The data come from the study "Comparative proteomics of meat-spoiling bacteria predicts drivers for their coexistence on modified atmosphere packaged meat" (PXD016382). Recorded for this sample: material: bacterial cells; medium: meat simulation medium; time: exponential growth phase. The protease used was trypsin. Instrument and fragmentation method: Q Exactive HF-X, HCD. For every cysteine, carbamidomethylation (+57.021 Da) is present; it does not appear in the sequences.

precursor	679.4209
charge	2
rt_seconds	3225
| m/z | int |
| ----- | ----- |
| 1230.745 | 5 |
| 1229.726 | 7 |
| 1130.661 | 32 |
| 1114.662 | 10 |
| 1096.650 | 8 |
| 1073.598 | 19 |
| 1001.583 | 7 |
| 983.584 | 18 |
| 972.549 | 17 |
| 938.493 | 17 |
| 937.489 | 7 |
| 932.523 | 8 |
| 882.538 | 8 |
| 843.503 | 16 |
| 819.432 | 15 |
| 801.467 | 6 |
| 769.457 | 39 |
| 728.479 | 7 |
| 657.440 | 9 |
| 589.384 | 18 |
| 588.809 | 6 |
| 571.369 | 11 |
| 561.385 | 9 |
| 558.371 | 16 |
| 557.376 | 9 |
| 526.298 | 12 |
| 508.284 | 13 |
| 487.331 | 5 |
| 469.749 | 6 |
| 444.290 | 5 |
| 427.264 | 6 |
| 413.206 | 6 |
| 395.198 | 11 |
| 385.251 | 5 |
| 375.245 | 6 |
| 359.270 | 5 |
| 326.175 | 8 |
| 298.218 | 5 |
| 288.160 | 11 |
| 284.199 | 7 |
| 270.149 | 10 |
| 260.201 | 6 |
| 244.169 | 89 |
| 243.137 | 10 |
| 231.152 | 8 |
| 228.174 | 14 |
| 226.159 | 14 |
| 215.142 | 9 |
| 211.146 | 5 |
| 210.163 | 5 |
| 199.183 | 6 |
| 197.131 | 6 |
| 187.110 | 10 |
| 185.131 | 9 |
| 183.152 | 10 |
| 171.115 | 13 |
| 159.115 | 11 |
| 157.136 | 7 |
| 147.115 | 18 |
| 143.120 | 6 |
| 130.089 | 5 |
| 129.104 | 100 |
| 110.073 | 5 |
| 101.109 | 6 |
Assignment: KVFTIPDISIPK (99%)
Mods: none; Calculated monoisotopic mass: 1356.8017 Da; Cleavages seen: 10 of 11; Protein match: Tryptophan--tRNA ligase (trpS, A0A1D2LWH5); Species: Brochothrix thermosphacta
Ions assigned:
| m/z | ion |
|---|---|
| 129.10 | y1-H2O |
| 244.17 | y2 |
| 769.46 | y7 |
| 1130.66 | y10 |
| 983.58 | y9 |
| 589.38 | b5 |
| 147.12 | y1 |
| 228.17 | b2 |
| 226.16 | y2-H2O |
| 526.30 | int PDISI |
| 571.37 | b5-H2O |
| 1114.66 | b10 |
| 561.39 | a5 |
| 557.38 | y5 |
| 326.18 | int IPD |
| 882.54 | y8 |
| 1096.65 | b10-H2O |
| 1229.73 | y11 |
| 1001.58 | b9 |
| 413.21 | int PDIS |
| 375.25 | b3 |
| 101.11 | a1 |
| 801.47 | b7 |
| 427.26 | y4-NH3 |
| 130.09 | y1-NH3 |
| 444.29 | y4 |
| 210.16 | b2-H2O |
| 211.15 | b2-NH3 |
Probable co-eluting peptide: LGLTEDAVAQVIK, charge 2, m/z 678.90; its peaks: b2 171.12, y2 260.20, b3 284.20, y3 359.27, b4 385.25, y4 487.33, y5 558.37, y6 657.44, y7 728.48, y8 843.50, y9 972.55, y10 1073.60